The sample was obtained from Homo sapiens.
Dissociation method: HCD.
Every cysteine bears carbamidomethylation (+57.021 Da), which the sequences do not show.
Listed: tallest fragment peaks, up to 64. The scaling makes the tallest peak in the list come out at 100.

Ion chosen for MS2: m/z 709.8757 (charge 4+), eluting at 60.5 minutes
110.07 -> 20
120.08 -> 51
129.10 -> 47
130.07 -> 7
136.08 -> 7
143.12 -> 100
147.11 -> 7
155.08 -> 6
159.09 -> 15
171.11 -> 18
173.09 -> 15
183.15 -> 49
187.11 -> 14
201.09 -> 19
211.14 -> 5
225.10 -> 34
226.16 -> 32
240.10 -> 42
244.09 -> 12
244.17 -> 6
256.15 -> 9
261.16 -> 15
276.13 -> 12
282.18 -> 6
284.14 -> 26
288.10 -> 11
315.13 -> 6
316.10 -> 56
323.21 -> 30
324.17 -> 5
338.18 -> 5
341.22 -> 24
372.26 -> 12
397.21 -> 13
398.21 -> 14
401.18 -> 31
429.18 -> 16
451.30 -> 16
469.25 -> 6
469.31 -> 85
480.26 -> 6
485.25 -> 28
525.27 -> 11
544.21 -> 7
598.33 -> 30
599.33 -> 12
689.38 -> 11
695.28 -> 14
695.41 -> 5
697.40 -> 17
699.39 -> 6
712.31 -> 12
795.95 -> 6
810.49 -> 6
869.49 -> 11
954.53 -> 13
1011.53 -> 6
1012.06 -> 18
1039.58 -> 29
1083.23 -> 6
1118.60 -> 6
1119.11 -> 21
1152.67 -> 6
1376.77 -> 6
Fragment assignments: immonium F 120.08, y1-H2O 129.10, y5 598.33, y9 1039.58, y4 485.25, internal-QLV 341.22, immonium H 110.07, y6 697.40, y2 261.16, y3 398.21, y17 2+ 954.53, y15 2+ 869.49, y1 147.11, y7 810.49, internal-HITQ 480.26, y12 1376.77, y14 2+ 795.95, y10 1152.67, y20 2+ 1118.60, internal-LSH 338.18
Candidates: {"[Acetyl]-ISNMLDVNGLFTLSHITQLVLSHNK": "90%"}
Precursor mass error: -7.6 ppm
Explained intensity: 29%
Protein match: Ras suppressor protein 1 (RSU1, Q15404)
Taxon: Homo sapiens
Neutral mass: 2835.474 Da
Residues whose order the peaks leave open: I1-L5, D6-N8, G9-L10, T12-L13, S14-H15, T17-Q18